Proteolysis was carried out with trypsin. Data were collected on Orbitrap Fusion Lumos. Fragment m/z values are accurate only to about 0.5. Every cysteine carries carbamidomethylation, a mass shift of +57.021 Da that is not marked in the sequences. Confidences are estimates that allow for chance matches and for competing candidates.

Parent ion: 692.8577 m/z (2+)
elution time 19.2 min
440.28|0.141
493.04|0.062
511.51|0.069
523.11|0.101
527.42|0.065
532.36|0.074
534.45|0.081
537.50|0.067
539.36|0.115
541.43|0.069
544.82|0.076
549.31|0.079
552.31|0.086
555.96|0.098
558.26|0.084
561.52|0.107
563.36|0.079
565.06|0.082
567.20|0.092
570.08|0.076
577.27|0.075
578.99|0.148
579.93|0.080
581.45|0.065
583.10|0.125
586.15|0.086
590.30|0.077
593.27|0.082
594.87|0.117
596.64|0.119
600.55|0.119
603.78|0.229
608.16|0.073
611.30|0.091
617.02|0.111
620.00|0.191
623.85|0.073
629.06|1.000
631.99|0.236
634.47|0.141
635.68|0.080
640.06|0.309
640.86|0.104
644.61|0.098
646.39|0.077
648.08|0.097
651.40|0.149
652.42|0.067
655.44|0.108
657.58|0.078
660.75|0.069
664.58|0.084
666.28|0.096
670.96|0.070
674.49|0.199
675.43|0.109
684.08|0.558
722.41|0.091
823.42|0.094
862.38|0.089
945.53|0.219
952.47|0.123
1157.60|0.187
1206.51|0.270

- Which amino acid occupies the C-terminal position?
  Lysine, K.

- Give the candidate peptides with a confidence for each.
  ARPDGHVEGYRK
Probability correct: 99%

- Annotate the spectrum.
  684.08,precursor-H2O++
945.53,y8
1157.60,y10
634.47,b6 or y5-H2O
440.28,b4
523.11,y4
862.38,b8
657.58,y11++

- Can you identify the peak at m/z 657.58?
  Assignment for m/z 657.58: y11++, i.e. the last 11 residues (RPDGHVEGYRK), charge 2+.

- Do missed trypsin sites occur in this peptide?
  The enzyme failed to cut after R11, giving a count of 1.

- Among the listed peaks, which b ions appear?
  b4 and b8.

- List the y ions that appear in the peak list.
  y4, y8, y10 and y11.